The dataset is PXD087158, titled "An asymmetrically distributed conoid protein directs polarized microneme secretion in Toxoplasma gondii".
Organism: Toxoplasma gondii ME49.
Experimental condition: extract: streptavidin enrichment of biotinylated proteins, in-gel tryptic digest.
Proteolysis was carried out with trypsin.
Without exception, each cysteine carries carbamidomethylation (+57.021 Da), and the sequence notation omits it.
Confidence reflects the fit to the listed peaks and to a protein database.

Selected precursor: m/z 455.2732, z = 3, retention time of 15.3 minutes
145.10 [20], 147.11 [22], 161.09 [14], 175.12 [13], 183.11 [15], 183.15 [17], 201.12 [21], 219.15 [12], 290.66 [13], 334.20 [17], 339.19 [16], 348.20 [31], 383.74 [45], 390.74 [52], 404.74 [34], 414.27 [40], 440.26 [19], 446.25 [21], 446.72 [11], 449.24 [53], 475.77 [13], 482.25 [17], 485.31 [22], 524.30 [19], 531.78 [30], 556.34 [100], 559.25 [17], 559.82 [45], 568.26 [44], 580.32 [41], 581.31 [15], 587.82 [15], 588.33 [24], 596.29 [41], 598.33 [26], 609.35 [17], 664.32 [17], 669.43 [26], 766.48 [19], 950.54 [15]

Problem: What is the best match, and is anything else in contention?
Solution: KREPSPIAAPAVK, high

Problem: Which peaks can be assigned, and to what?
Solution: 147.11 is y1; 290.66 is b5-H2O²⁺; 339.19 is b6-H2O²⁺; 348.20 is b6²⁺; 383.74 is y8²⁺; 404.74 is b7²⁺; 414.27 is y4; 440.26 is b8²⁺; 475.77 is b9²⁺; 485.31 is y5; 524.30 is b10²⁺; 556.34 is y6; 559.82 is b11²⁺; 580.32 is b5-H2O; 581.31 is b5-NH3; 598.33 is b5; 609.35 is b12²⁺; 669.43 is y7; 766.48 is y8; 950.54 is b9

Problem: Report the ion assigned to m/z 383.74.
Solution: The ion y8²⁺ accounts for m/z 383.74: the last 8 residues (PIAAPAVK), charge 2+.

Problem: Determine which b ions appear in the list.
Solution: b5, b6, b7, b8, b9, b10, b11 and b12.

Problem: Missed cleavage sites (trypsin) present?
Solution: 2, on the C-terminal side of K1 and R2.

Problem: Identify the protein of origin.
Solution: Uncharacterized protein (TGME49_230940, S8F2W9), residues 369 to 381.